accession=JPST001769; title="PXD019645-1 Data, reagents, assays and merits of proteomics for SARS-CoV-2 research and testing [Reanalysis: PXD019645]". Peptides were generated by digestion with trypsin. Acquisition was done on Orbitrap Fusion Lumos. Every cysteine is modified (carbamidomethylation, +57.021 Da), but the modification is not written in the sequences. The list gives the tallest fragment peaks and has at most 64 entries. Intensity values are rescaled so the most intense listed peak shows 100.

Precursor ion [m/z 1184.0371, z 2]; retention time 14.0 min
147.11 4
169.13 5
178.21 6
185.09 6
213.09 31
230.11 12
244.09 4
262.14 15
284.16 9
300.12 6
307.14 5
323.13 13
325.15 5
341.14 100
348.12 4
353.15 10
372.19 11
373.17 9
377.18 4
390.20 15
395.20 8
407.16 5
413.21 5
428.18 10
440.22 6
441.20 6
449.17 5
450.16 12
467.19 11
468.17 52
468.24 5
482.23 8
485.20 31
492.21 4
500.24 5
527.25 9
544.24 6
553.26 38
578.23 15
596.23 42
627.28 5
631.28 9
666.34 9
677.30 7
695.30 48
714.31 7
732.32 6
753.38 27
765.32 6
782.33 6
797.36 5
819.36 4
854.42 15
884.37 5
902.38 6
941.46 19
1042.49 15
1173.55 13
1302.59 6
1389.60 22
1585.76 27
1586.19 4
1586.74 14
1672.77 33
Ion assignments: y1 = 147.11, y2 = 262.14, y3 = 390.20, y4 = 553.26, y5 = 666.34, y6 = 753.38, y7 = 854.42, y8 = 941.46, y9 = 1042.49, y10 = 1173.55, y11 = 1302.59, y12 = 1389.60, y14 = 1585.76, y15 = 1672.77, b4 = 353.15, b5 = 468.17, b6 = 596.23, b7 = 695.30, b8 = 782.33, y3-H2O = 372.19, y3-NH3 = 373.17, b5-H2O = 450.16, b6-H2O = 578.23, b7-H2O = 677.30, b8-NH3 = 765.32, a4 = 325.15, internal SP = 185.09, internal PD = 213.09, internal DQ = 244.09, internal VSP = 284.16, internal SPD = 300.12, internal PDQ = 341.14, internal SEM = 348.12, internal YQD = 407.16, internal SPDQ = 428.18, internal SEMT = 449.17, internal PDQVS = 527.25, internal PVSEM = 544.24
Assignment: (pyro)-QGSPDQVSPVSEMTSTSLYQDK 0.99
Modifications: cyclisation to pyroglutamate on the N-terminus
Chemical formula: C99H155N25O40S
Observed mass: 2366.060 Da